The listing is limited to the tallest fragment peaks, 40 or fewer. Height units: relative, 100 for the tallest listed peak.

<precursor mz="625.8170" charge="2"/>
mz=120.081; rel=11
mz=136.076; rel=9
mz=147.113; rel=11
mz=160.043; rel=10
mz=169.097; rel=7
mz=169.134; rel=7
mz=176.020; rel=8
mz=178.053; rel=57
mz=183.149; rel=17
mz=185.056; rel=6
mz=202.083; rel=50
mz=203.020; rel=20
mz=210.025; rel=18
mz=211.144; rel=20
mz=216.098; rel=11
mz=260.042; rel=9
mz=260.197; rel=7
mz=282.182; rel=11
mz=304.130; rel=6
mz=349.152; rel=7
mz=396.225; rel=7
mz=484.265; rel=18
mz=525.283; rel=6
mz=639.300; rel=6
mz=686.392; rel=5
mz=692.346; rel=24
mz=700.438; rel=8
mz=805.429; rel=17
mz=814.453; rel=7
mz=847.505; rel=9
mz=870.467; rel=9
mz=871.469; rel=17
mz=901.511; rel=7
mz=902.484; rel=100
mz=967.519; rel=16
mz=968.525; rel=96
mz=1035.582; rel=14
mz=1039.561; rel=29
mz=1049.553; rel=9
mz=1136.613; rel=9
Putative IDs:
* SNFPISEETVK: almost certain, 99%
Mods: none
Precursor error: +0.3 ppm
Share of listed intensity explained: 34%
Bonds covered: 5 of 10
From protein: Nucleolar RNA helicase 2 (Ddx21, Q9JIK5)
Precursor neutral mass: 1249.619 Da
Fragment assignments:
mz,ion
120.081,imm. F
147.113,y1
185.056,b2-NH3
202.083,b2
349.152,b3
525.283,y9++
692.346,y6
805.429,y7
902.484,y8
1049.553,y9

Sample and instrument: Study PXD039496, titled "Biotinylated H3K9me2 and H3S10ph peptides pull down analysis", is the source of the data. Organism: Mus musculus. Experimental condition: strain: EGFP-SSC cell line; material: spermatogonial stem cell lysate; treatment: H3S10ph peptide bait; time: 48 h differentiation co-culture; extract: biotin-streptavidin peptide pull-down, on-bead digest. The digest was prepared with trypsin. The instrument was Orbitrap Fusion Lumos. Peaks come from MaxQuant's processed lists, in which most multiply charged fragments are given as 1+.